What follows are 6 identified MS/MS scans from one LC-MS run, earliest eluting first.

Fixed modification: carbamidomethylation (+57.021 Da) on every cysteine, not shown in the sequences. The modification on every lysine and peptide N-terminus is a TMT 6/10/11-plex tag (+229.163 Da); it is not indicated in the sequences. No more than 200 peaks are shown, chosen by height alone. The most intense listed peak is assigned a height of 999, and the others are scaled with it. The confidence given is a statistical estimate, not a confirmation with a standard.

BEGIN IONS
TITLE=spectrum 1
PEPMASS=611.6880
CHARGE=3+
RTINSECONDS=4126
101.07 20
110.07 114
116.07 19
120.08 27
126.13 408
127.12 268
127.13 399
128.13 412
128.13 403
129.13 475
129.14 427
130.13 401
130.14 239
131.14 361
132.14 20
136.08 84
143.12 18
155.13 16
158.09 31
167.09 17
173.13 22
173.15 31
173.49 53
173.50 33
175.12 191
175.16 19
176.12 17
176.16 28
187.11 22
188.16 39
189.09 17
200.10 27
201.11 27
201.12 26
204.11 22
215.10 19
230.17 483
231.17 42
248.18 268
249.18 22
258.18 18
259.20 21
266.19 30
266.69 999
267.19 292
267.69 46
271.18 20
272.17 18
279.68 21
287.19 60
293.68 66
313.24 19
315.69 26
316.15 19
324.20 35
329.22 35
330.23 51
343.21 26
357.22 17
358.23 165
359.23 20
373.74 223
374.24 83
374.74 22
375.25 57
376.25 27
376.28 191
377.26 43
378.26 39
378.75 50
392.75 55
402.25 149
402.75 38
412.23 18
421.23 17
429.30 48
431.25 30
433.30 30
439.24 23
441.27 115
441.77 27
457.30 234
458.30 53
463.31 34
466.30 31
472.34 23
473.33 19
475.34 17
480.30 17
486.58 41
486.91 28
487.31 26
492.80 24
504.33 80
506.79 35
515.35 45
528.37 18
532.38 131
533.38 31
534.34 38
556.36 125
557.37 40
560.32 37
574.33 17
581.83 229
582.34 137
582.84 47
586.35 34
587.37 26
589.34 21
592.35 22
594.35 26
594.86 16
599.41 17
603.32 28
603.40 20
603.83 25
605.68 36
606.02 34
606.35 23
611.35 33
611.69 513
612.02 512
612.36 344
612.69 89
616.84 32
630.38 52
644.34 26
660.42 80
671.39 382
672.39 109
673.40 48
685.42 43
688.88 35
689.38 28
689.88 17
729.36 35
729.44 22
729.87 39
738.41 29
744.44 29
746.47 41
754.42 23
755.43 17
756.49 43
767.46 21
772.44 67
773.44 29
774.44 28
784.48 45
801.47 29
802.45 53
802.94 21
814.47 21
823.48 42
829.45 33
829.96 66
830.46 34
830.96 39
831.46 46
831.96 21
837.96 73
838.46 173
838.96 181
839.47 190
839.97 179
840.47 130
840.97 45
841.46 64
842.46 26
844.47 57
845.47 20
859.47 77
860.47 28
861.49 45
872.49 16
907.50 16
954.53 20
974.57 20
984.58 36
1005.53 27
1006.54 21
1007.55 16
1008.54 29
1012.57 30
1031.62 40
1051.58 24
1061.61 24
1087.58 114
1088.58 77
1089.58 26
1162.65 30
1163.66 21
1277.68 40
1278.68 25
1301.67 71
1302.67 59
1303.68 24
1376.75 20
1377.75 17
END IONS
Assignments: 175.12 y1 +R, 532.38 y2 +K, 266.69 y2^2+, 324.20 y3^2+ +D, 746.47 y4 +V, 373.74 y4^2+, 861.49 y5 +D, 431.25 y5^2+, 974.57 y6 +L, 1061.61 y7 +S, 1162.65 y8 +T, 581.83 y8^2+, 1277.68 y9 +D, 1376.75 y10 +V, 688.88 y10^2+, 738.41 y11^2+ +V, 287.19 b1 +G, 358.23 b2 +A, 457.30 b3 +V, 556.36 b4 +V, 671.39 b5 +D, 772.44 b6 +T, 859.47 b7 +S, 1087.58 b9 +LD, 1301.67 b11 +VD, 158.09 y1-17, 515.35 y2-17, 258.18 y2-17^2+, 630.38 y3-17, 315.69 y3-17^2+, 729.44 y4-17, 844.47 y5-17, 754.42 b6-18, 841.46 b7-18, 259.20 a1, 330.23 a2, 429.30 a3, 528.37 a4, 605.68 precursor-18^3+, 611.69 precursor^3+, 173.13 int. SL-28, 187.11 int. VD-28, 189.09 int. TS, 201.12 int. SL, 215.10 int. VD, 316.15 int. VDT, 230.17 cleaved tag, 126.13 tag reporter, 127.12 tag reporter, 127.13 tag reporter, 128.13 tag reporter, 128.13 tag reporter, 129.13 tag reporter, 129.14 tag reporter, 130.13 tag reporter, 130.14 tag reporter, 131.14 tag reporter, 132.14 tag reporter M+1, 176.12 y1 M+1, 231.17 cleaved tag M+1, 267.19 y2^2+ M+1, 267.69 y2^2+ M+2, 359.23 b2 M+1, 374.24 y4^2+ M+1, 374.74 y4^2+ M+2, 458.30 b3 M+1, 533.38 y2 M+1, 557.37 b4 M+1, 582.34 y8^2+ M+1, 582.84 y8^2+ M+2, 606.02 precursor-18^3+ M+1, 606.35 precursor-18^3+ M+2, 612.02 precursor^3+ M+1, 612.36 precursor^3+ M+2, 612.69 precursor^3+ M+3, 672.39 b5 M+1, 673.40 b5 M+2, 689.38 y10^2+ M+1, 689.88 y10^2+ M+2, 755.43 b6-18 M+1, 773.44 b6 M+1, 774.44 b6 M+2, 842.46 b7-18 M+1, 845.47 y5-17 M+1, 860.47 b7 M+1, 1088.58 b9 M+1, 1089.58 b9 M+2, 1163.66 y8 M+1, 1278.68 y9 M+1, 1302.67 b11 M+1, 1303.68 b11 M+2, 1377.75 y10 M+1
Peptide: GAVVDTSLDVDKR
Assignment confidence: 99%
Theoretical neutral mass: 1832.0409 Da; Mass error: +0.7 ppm; Residues the ladder does not order: none

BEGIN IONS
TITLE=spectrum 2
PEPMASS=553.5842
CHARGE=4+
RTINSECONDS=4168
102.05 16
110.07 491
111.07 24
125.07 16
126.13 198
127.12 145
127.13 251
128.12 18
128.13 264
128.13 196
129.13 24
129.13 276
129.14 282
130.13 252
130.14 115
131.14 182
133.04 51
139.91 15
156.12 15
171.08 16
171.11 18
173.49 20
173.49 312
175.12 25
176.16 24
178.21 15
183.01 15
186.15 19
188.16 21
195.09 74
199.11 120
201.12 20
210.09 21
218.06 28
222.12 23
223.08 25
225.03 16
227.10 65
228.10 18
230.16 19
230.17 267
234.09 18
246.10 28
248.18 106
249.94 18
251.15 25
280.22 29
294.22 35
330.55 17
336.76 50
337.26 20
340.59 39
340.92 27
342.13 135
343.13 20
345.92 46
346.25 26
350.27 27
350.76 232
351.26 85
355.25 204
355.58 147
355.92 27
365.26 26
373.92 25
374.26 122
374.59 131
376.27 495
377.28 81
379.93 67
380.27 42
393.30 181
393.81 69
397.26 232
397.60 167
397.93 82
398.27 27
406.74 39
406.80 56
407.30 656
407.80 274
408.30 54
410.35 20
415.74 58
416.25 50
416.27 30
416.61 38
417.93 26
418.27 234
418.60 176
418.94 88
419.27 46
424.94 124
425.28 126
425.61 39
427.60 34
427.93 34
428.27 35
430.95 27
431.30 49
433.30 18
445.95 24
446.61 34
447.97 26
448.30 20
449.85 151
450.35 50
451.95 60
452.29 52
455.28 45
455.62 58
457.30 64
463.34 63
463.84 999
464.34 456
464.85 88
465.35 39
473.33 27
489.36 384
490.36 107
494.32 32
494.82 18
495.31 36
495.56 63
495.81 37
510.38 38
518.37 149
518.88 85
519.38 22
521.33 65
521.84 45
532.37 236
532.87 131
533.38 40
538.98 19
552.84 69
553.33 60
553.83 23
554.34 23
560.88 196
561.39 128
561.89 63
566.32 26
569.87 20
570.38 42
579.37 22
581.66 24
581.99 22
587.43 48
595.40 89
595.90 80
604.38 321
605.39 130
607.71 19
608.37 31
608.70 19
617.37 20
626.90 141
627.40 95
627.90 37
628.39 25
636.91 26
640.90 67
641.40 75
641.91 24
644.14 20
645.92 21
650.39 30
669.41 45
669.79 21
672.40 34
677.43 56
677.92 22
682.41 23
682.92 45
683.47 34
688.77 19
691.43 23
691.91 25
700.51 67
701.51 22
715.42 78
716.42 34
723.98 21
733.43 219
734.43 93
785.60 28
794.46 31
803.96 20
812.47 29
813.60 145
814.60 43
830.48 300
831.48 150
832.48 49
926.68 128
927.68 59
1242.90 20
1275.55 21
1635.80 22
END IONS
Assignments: 376.27 y1 +K, 489.36 y2 +I, 604.38 y3 +D, 733.43 y4 +E, 830.48 y5 +P, 415.74 y5^2+, 587.43 b1 +K, 294.22 b1^2+, 700.51 b2 +L, 350.76 b2^2+, 813.60 b3 +I, 407.30 b3^2+, 926.68 b4 +I, 463.84 b4^2+, 532.37 b5^2+ +H, 355.25 b5^3+, 560.88 b6^2+ +G, 374.26 b6^3+, 640.90 b7^2+ +C, 427.60 b7^3+, 691.43 b8^2+ +T, 715.42 y4-18, 812.47 y5-18, 406.74 y5-18^2+, 682.41 b8-18^2+, 785.60 a3, 171.11 int. TP-28, 195.09 int. HG, 199.11 int. TP, 218.06 int. GC, 227.10 int. PE, 251.15 int. IH, 342.13 int. PED, 102.05 imm(E), 110.07 imm(H), 133.04 imm(C(cam)), 230.17 cleaved tag, 126.13 tag reporter, 127.12 tag reporter, 127.13 tag reporter, 128.12 tag reporter, 128.13 tag reporter, 128.13 tag reporter, 129.13 tag reporter, 129.13 tag reporter, 129.14 tag reporter, 130.13 tag reporter, 130.14 tag reporter, 131.14 tag reporter, 111.07 imm(H) M+1, 343.13 int. PED M+1, 351.26 b2^2+ M+1, 355.58 b5^3+ M+1, 355.92 b5^3+ M+2, 374.59 b6^3+ M+1, 377.28 y1 M+1, 407.80 b3^2+ M+1, 408.30 b3^2+ M+2, 416.25 y5^2+ M+1, 427.93 b7^3+ M+1, 428.27 b7^3+ M+2, 464.34 b4^2+ M+1, 464.85 b4^2+ M+2, 465.35 b4^2+ M+3, 490.36 y2 M+1, 532.87 b5^2+ M+1, 533.38 b5^2+ M+2, 561.39 b6^2+ M+1, 561.89 b6^2+ M+2, 605.39 y3 M+1, 641.40 b7^2+ M+1, 641.91 b7^2+ M+2, 701.51 b2 M+1, 716.42 y4-18 M+1, 734.43 y4 M+1, 814.60 b3 M+1, 831.48 y5 M+1, 832.48 y5 M+2, 927.68 b4 M+1
Peptide: KLIIHGCTPEDIK
Assignment confidence: 99%
Theoretical neutral mass: 2210.3065 Da; Mass error: +0.5 ppm; Residues the ladder does not order: none

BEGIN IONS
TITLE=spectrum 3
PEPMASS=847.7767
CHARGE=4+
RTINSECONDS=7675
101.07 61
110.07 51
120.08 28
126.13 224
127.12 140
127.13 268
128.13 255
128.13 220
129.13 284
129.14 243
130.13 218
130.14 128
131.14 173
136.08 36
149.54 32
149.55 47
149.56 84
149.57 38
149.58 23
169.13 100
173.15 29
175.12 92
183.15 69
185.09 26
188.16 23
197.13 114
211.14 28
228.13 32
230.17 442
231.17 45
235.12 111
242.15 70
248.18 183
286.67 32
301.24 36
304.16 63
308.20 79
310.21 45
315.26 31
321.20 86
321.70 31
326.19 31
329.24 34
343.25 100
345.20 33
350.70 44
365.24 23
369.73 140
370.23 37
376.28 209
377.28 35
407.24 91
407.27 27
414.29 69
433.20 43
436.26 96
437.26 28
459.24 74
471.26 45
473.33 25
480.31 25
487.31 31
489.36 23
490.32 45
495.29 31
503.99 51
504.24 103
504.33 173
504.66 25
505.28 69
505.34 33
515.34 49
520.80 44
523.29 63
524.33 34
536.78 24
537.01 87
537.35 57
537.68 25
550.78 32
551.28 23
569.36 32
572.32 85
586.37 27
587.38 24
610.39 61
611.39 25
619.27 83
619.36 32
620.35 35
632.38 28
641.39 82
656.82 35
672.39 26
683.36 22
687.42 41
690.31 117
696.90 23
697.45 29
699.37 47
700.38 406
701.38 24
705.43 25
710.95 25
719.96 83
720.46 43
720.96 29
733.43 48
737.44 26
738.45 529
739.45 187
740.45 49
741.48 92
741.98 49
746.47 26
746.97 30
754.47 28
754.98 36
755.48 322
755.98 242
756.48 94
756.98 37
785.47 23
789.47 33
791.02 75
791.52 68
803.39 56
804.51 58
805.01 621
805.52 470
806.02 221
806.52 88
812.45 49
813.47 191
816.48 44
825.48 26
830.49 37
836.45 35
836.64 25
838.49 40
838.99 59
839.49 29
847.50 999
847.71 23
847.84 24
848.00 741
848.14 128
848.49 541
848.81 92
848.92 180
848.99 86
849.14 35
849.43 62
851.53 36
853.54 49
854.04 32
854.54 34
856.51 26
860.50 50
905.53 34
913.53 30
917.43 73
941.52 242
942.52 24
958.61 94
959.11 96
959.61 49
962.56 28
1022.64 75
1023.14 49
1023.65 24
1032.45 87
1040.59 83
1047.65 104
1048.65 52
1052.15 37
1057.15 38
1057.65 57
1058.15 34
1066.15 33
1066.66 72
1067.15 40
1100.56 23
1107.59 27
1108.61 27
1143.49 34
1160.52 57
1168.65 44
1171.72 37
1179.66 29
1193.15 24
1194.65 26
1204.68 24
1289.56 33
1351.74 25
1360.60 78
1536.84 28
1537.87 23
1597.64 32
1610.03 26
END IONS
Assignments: 376.28 y1 +K, 504.33 y2 +Q, 641.39 y3 +H, 321.20 y3^2+, 738.45 y4 +P, 369.73 y4^2+, 851.53 y5 +I, 1047.65 y7 +PV, 524.33 y7^2+, 719.96 b9^2+, 480.31 b9^3+, 755.48 b10^2+ +A, 503.99 b10^3+, 805.01 b11^2+ +V, 537.01 b11^3+, 853.54 b12^2+ +P, 569.36 b12^3+, 958.61 b14^2+ +PI, 1022.64 b15^2+ +Q, 1066.15 b16^2+ +S, 487.31 y2-17, 710.95 b9-18^2+, 746.47 b10-18^2+, 1057.15 b16-18^2+, 1057.65 b16-17^2+, 308.20 int. PIP, 310.21 int. LPV, 407.27 int. VPPI, 436.26 int. PPIQ, 523.29 int. PPIQS, 672.39 int. PVIPHQ, 101.07 imm(Q), 110.07 imm(H), 230.17 cleaved tag, 126.13 tag reporter, 127.12 tag reporter, 127.13 tag reporter, 128.13 tag reporter, 128.13 tag reporter, 129.13 tag reporter, 129.14 tag reporter, 130.13 tag reporter, 130.14 tag reporter, 131.14 tag reporter, 231.17 cleaved tag M+1, 321.70 y3^2+ M+1, 370.23 y4^2+ M+1, 377.28 y1 M+1, 437.26 int. PPIQ M+1, 505.34 y2 M+1, 537.35 b11^3+ M+1, 537.68 b11^3+ M+2, 720.46 b9^2+ M+1, 720.96 b9^2+ M+2, 739.45 y4 M+1, 740.45 y4 M+2, 746.97 b10-18^2+ M+1, 755.98 b10^2+ M+1, 756.48 b10^2+ M+2, 756.98 b10^2+ M+3, 805.52 b11^2+ M+1, 806.02 b11^2+ M+2, 806.52 b11^2+ M+3, 854.04 b12^2+ M+1, 854.54 b12^2+ M+2, 959.11 b14^2+ M+1, 959.61 b14^2+ M+2, 1023.14 b15^2+ M+1, 1023.65 b15^2+ M+2, 1048.65 y7 M+1, 1058.15 b16-17^2+ M+1, 1066.66 b16^2+ M+1, 1067.15 b16^2+ M+2
Peptide: SKRPIPISTAVPPIQSPLPVIPHQK
Assignment confidence: 99%
Theoretical neutral mass: 3387.0738 Da; Mass error: +1.1 ppm; Residues the ladder does not order: S1-T9, P13-I14, P17-L18, P19-V20

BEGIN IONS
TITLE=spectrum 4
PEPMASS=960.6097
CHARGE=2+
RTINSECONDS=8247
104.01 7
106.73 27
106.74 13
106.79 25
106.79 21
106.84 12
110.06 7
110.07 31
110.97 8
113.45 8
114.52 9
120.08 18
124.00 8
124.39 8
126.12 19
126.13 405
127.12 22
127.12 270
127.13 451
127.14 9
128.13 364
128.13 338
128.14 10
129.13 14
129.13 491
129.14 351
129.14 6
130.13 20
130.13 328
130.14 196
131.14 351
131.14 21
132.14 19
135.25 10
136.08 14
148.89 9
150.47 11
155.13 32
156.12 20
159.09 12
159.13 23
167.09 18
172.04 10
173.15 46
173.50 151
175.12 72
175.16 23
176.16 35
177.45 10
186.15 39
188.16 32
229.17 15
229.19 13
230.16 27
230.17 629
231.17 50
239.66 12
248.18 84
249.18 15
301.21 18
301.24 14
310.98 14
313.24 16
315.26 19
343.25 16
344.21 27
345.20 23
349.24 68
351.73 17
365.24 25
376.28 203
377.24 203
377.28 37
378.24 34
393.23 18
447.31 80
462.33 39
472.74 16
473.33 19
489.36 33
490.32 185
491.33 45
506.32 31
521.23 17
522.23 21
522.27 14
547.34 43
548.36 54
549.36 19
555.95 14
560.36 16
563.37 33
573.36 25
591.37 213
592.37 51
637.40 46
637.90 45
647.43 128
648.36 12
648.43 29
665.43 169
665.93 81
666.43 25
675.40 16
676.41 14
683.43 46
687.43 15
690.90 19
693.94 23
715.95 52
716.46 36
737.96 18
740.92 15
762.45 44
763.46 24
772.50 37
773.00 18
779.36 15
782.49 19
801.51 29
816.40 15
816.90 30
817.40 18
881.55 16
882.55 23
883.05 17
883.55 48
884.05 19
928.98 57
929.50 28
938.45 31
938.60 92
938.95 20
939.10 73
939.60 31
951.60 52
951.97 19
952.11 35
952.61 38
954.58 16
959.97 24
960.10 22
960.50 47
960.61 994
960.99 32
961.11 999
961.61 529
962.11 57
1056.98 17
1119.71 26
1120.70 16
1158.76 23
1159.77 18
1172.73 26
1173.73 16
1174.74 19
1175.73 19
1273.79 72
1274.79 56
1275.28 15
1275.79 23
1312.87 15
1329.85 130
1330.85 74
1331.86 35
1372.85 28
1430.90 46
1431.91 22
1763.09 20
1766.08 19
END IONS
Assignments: 376.28 y1 +K, 447.31 y2 +A, 548.36 y3 +T, 647.43 y4 +V, 762.45 y5 +D, 1119.71 y6 +K, 560.36 y6^2+, 1329.85 y8 +PL, 665.43 y8^2+, 1430.90 y9 +T, 715.95 y9^2+, 772.50 y10^2+ +L, 377.24 b1 +F, 490.32 b2 +L, 591.37 b3 +T, 801.51 b5 +PL, 1158.76 b6 +K, 1273.79 b7 +D, 637.40 b7^2+, 573.36 b3-18, 349.24 a1, 462.33 a2, 563.37 a3, 951.60 precursor-18^2+, 960.61 precursor^2+, 683.43 int. PLKD, 883.55 int. PLKDVT, 120.08 imm(F), 230.17 cleaved tag, 126.12 tag reporter, 126.13 tag reporter, 127.12 tag reporter, 127.12 tag reporter, 127.13 tag reporter, 127.14 tag reporter, 128.13 tag reporter, 128.13 tag reporter, 128.14 tag reporter, 129.13 tag reporter, 129.13 tag reporter, 129.14 tag reporter, 129.14 tag reporter, 130.13 tag reporter, 130.13 tag reporter, 130.14 tag reporter, 131.14 tag reporter, 131.14 tag reporter, 132.14 tag reporter M+1, 231.17 cleaved tag M+1, 377.28 y1 M+1, 378.24 b1 M+1, 491.33 b2 M+1, 549.36 y3 M+1, 592.37 b3 M+1, 637.90 b7^2+ M+1, 648.43 y4 M+1, 665.93 y8^2+ M+1, 666.43 y8^2+ M+2, 716.46 y9^2+ M+1, 763.46 y5 M+1, 773.00 y10^2+ M+1, 952.11 precursor-18^2+ M+1, 952.61 precursor-18^2+ M+2, 961.11 precursor^2+ M+1, 961.61 precursor^2+ M+2, 962.11 precursor^2+ M+3, 1274.79 b7 M+1, 1275.79 b7 M+2, 1330.85 y8 M+1, 1331.86 y8 M+2, 1431.91 y9 M+1
Peptide: FLTPLKDVTAK
Assignment confidence: 99%
Theoretical neutral mass: 1919.2064 Da; Mass error: -0.8 ppm; Residues the ladder does not order: P4-L5

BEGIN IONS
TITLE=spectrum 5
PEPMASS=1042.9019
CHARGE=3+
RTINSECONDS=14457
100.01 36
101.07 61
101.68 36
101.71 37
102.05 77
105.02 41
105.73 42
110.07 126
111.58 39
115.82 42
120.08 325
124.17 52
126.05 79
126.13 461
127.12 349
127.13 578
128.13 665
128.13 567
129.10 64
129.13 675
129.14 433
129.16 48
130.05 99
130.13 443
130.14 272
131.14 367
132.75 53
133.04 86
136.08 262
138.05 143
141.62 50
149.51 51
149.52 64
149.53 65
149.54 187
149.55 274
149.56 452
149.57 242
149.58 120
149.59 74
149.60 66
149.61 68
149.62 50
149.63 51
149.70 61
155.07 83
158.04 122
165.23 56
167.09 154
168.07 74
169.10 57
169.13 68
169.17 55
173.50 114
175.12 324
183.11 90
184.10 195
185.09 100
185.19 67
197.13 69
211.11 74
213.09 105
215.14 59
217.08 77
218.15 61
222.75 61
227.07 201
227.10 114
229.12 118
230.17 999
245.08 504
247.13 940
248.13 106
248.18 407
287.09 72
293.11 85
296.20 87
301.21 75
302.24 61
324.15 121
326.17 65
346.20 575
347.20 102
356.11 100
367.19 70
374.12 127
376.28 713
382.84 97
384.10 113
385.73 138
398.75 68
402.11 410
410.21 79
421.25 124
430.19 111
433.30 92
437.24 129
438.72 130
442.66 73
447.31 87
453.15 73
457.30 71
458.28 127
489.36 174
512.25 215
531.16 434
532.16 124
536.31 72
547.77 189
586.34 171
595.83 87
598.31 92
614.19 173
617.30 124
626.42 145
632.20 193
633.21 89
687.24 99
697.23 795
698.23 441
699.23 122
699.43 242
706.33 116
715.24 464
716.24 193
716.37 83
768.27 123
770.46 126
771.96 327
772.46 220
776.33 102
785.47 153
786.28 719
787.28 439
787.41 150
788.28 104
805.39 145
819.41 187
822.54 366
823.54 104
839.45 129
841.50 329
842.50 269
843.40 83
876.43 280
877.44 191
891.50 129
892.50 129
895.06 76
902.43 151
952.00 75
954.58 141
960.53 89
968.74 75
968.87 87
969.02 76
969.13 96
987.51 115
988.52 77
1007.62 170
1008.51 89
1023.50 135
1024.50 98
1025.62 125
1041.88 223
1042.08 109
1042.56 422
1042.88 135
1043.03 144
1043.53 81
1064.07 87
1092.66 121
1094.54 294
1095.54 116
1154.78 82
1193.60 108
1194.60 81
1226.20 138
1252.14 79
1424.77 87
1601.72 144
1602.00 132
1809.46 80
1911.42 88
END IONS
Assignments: 376.28 y1 +K, 489.36 y2 +L, 626.42 y3 +H, 822.54 y5 +PV, 1007.62 y7 +GQ, 771.96 y12^2+, 706.33 b4, 819.41 b5 +I, 876.43 b6 +G, 1023.50 b7 +F, 1094.54 b8 +A, 1193.60 b9 +V, 101.07 imm(Q), 102.05 imm(E), 110.07 imm(H), 120.08 imm(F), 136.08 imm(Y), 230.17 cleaved tag, 126.13 tag reporter, 127.12 tag reporter, 127.13 tag reporter, 128.13 tag reporter, 128.13 tag reporter, 129.13 tag reporter, 129.14 tag reporter, 130.13 tag reporter, 130.14 tag reporter, 131.14 tag reporter, 772.46 y12^2+ M+1, 823.54 y5 M+1, 877.44 b6 M+1, 1095.54 b8 M+1, 1194.60 b9 M+1
Peptide: DMETIGFAVYEVPPELVGQPVHLK
Assignment confidence: 99%
Theoretical neutral mass: 3125.6877 Da; Mass error: -1.2 ppm; Residues the ladder does not order: D1-T4, Y10-V12, P13-V17, G18-Q19, P20-V21

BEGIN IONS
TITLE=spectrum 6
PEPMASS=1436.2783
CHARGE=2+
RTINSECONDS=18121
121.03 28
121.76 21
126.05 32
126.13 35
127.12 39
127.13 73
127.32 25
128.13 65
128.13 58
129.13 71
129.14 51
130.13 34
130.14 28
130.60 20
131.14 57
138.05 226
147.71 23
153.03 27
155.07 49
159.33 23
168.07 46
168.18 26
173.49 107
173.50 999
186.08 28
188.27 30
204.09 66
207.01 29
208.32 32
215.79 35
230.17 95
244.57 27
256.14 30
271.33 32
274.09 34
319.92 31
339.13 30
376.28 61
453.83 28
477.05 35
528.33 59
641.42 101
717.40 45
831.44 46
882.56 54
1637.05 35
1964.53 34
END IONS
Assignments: 376.28 y1 +K, 717.40 y4 +PDE, 831.44 y5 +N, 528.33 b3 +QLG, 641.42 b4 +I, 882.56 b6 +IQ, 230.17 cleaved tag, 126.13 tag reporter, 127.12 tag reporter, 127.13 tag reporter, 128.13 tag reporter, 128.13 tag reporter, 129.13 tag reporter, 129.14 tag reporter, 130.13 tag reporter, 130.14 tag reporter, 131.14 tag reporter
Peptide: QLGIIQLLDPEDVFTENPDEK
Assignment confidence: 90%
Theoretical neutral mass: 2870.5319 Da; Mass error: +3.5 ppm; Residues the ladder does not order: Q1-G3, I5-Q6, L7-E16, P18-E20

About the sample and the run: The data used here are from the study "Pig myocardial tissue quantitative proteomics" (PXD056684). The biological material was derived from Sus scrofa domesticus. Experimental condition: strain: Large White; material: myocardial tissue. The sample was digested using trypsin. Instrument: Orbitrap Fusion (fragmentation by HCD).